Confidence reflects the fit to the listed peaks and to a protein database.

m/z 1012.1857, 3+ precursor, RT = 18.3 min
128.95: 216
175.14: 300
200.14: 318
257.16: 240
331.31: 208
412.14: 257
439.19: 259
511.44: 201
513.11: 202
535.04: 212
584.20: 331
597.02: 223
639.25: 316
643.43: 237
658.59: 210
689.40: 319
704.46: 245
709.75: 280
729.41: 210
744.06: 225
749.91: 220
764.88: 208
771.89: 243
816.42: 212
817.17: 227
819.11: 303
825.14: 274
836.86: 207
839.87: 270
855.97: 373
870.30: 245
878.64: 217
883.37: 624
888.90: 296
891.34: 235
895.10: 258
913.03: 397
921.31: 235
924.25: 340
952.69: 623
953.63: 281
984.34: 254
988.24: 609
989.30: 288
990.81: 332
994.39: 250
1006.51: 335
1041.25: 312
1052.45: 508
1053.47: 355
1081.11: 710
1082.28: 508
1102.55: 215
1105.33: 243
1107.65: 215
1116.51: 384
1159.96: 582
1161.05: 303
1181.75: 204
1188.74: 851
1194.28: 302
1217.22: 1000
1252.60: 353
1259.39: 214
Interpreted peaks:
175.14  y1
200.14  a2
412.14  b4-H2O
658.59  b17^2
704.46  y14^2
825.14  y17^2
870.30  y9
888.90  y19^2
921.31  b23^2
924.25  y20^2
984.34  y10
988.24  b12 or y22^2
1006.51  parent-H2O^3
1052.45  y24^2
1081.11  y25^2
1102.55  a14
1107.65  y26-H2O^2
1116.51  y26^2
1159.96  y27^2
1188.74  y28^2
1217.22  y29^2
1252.60  y30^2
Best hit: LNTTTAGGSAGGAAGAGAPGSGRPLNPAANAASIR 99%
Modified residues: none
Molecular formula: C124H208N44O45
Explained intensity: 42%
From protein: Zinc finger protein swm (swm, Q9VIV2)
Organism: Drosophila melanogaster
Neutral mass: 3033.535 Da

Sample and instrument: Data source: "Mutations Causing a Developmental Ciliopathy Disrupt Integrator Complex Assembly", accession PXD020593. The study covers Drosophila melanogaster and Homo sapiens. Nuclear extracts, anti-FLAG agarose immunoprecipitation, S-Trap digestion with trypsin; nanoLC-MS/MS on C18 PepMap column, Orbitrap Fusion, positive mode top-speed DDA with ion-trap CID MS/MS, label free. Conditions of this sample: strain: S2. Protease used: trypsin. The instrument in this experiment was Orbitrap Fusion. Fragment masses are of low resolution, good to about 0.5 m/z.